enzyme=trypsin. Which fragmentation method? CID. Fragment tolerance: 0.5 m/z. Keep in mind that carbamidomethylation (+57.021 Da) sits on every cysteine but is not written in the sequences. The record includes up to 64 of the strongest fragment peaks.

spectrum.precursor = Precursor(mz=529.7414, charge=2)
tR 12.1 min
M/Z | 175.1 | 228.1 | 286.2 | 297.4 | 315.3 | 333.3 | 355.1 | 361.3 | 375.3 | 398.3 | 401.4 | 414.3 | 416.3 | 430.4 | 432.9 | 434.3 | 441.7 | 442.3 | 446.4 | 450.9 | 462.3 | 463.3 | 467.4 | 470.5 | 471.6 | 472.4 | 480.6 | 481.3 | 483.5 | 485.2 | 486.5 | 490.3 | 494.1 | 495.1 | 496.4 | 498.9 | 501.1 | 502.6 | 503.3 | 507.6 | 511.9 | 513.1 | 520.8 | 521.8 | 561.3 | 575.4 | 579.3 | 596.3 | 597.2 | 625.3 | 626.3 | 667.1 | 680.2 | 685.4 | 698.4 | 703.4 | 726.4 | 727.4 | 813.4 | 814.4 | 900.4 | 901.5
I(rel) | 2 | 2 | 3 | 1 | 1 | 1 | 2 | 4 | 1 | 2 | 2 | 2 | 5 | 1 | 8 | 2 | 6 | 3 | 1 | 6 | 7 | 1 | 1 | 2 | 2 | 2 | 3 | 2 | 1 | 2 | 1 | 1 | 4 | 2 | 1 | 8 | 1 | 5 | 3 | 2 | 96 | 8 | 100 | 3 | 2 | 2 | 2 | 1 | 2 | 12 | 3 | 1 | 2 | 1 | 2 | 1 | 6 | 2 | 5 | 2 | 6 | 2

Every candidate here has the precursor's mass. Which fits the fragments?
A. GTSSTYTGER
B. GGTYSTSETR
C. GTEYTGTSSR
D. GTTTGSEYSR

GTSSTYTGER, option A. Matched b and y ions stand at 13 for A, 5 for B, 5 for C and 6 for D.

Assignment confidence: secure
Marked peaks: 228.1 -> b3-H2O, 286.2 -> y2-H2O, 361.3 -> y3, 416.3 -> b5-H2O, 434.3 -> b5, 450.9 -> y8^2, 462.3 -> y4, 463.3 -> y4 iso1, 520.8 -> prec-H2O^2, 579.3 -> b6-H2O, 597.2 -> b6, 625.3 -> y5, 626.3 -> y5 iso1, 726.4 -> y6, 813.4 -> y7, 814.4 -> y7 iso1, 900.4 -> y8, 901.5 -> y8 iso1